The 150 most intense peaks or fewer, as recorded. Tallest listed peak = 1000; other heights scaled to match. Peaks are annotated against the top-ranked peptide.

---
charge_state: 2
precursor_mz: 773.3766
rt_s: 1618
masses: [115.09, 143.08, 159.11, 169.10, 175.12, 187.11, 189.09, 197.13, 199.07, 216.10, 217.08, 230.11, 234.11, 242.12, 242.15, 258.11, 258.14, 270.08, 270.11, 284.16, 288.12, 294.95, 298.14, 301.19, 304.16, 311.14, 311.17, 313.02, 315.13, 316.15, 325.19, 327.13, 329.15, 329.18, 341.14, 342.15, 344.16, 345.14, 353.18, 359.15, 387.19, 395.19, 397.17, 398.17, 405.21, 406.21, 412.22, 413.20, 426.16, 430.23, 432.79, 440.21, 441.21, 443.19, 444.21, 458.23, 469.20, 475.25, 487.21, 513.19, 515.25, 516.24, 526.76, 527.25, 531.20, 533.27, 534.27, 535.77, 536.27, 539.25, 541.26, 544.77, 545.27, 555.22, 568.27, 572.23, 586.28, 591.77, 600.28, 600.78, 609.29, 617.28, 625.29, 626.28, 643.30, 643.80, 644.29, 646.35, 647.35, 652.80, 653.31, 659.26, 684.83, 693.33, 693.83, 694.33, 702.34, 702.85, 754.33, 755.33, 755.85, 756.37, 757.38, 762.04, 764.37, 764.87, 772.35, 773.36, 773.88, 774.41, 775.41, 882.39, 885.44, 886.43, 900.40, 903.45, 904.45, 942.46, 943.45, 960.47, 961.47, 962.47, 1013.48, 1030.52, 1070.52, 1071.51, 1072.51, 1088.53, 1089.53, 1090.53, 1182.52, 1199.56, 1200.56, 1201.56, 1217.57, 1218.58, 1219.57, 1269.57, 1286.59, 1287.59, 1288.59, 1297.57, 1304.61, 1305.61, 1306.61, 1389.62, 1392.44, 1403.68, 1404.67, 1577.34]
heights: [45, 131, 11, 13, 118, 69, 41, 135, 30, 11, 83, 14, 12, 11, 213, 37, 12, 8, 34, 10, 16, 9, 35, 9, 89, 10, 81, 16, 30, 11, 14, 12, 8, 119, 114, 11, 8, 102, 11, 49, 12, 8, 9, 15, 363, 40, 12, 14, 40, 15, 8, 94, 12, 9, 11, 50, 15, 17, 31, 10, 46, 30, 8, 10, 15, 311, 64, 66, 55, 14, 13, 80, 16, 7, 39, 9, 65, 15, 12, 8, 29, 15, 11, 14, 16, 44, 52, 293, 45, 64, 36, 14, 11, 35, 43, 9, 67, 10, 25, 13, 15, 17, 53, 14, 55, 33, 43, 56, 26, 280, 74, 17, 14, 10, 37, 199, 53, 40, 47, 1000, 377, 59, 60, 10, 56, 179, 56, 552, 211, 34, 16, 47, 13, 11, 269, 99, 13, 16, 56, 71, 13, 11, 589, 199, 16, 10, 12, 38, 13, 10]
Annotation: a2 (115.09), b2 (143.08), int. VS-CO (159.11), int. VS-H2O (169.10), y1 (175.12), int. VS (187.11), int. SQ[+0.9840]-CO (189.09), int. SQ[+0.9840]-H2O (199.07), int. SQ[+0.9840] (217.08), int. QT (230.11), b3 (242.15), int. Q[+0.9840]Q (258.11), int. AVS (258.14), int. VSQ[+0.9840]-H2O (298.14), a4 (301.19), y2 (304.16), b4-H2O (311.17), int. Q[+0.9840]QG (315.13), int. VSQ[+0.9840] (316.15), int. SQ[+0.9840]Q-H2O (327.13), b4 (329.18), int. QTE-H2O (341.14), int. QTE-H2O iso1 (342.15), int. SQ[+0.9840]Q (345.14), int. QTE (359.15), int. AVSQ[+0.9840] (387.19), y3 (405.21), y3 iso1 (406.21), a5 (430.23), b5-H2O (440.21), int. QGEQ (443.19), int. VSQ[+0.9840]Q (444.21), b5 (458.23), y4-H2O (515.25), y4-NH3 (516.24), y4 (533.27), y4 iso1 (534.27), y9-H2O++ (535.77), y9-H2O++ iso1 (536.27), y9++ (544.77), y9++ iso1 (545.27), b6-H2O (568.27), b6 (586.28), y10-H2O++ (600.28), y10-H2O++ iso1 (600.78), y10++ (609.29), b7-H2O (625.29), b7 (643.30), y11-H2O++ (643.80), y11-NH3++ (644.29), y5 (646.35), y5 iso1 (647.35), y11++ (652.80), y11++ iso1 (653.31), y12-H2O++ (693.33), y12-NH3++ (693.83), y12-NH3++ iso1 (694.33), y12++ (702.34), y12++ iso1 (702.85), b8-H2O (754.33), b8-H2O iso1 (755.33), y6-NH3 (757.38), parent-H2O++ (764.37), parent-H2O++ iso1 (764.87), b9-H2O (882.39), y7-H2O (885.44), y7-H2O iso1 (886.43), b9 (900.40), y7 (903.45), y7 iso1 (904.45), y8-H2O (942.46), y8-NH3 (943.45), y8 (960.47), y8 iso1 (961.47), y8 iso2 (962.47), b10 (1013.48), y9-H2O (1070.52), y9-NH3 (1071.51), y9-NH3 iso1 (1072.51), y9 (1088.53), y9 iso1 (1089.53), y9 iso2 (1090.53), y10-H2O (1199.56), y10-H2O iso1 (1200.56), y10 (1217.57), y10 iso1 (1218.58), y11-H2O (1286.59), y11-NH3 (1287.59), y11-NH3 iso1 (1288.59), y11 (1304.61), y11 iso1 (1305.61), y11 iso2 (1306.61), y12 (1403.68), y12 iso1 (1404.67)
Suggested sequence: AAVSQ[+0.9840]QGEQLQTER, probability 99%
Molecular formula: C62H104N20O26
Precursor mass error: -2.9 ppm
Explained intensity: 87%
Bond coverage: 11 of 13
From protein: FYVE and coiled-coil domain-containing protein 1 (FYCO1, Q9BQS8)
Protein positions: 265-278
Protein's organism: Homo sapiens
Observed mass: 1544.739 Da
Order taken from the database: E8-Q9

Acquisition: Sample source (organism): Homo sapiens. Protease for the digest: trypsin. The spectra were recorded with HCD fragmentation.